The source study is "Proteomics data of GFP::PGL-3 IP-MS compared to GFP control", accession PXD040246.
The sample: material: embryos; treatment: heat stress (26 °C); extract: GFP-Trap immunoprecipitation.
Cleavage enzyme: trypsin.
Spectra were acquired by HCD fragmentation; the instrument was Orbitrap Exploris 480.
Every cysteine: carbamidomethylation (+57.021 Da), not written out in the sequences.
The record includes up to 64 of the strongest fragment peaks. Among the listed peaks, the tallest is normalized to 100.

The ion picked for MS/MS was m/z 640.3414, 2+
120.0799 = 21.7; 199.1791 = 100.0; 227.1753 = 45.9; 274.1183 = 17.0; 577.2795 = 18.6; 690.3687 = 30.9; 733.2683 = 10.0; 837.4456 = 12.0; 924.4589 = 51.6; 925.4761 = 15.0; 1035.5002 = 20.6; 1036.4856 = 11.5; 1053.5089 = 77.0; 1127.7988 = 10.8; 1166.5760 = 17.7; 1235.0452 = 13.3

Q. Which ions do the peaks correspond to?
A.
- 120.08: imm(F)
- 199.18: a2
- 227.18: b2
- 577.28: y5
- 690.37: y6
- 837.45: y7
- 924.46: y8
- 1035.50: y9-H2O
- 1036.49: y9-NH3
- 1053.51: y9
- 1166.58: y10

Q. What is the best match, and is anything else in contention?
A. LLESFLDSEVK
Chance of being right: 99%

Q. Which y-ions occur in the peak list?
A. y5, y6, y7, y8, y9 and y10.

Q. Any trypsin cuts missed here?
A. Zero.

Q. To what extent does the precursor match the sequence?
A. The calculated m/z comes out at 640.3426, for an error of -1.9 ppm.

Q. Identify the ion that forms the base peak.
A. The peak at m/z 199.1791 is the ion a2, which here means the first 2 residues (LL), charge 1+, minus CO.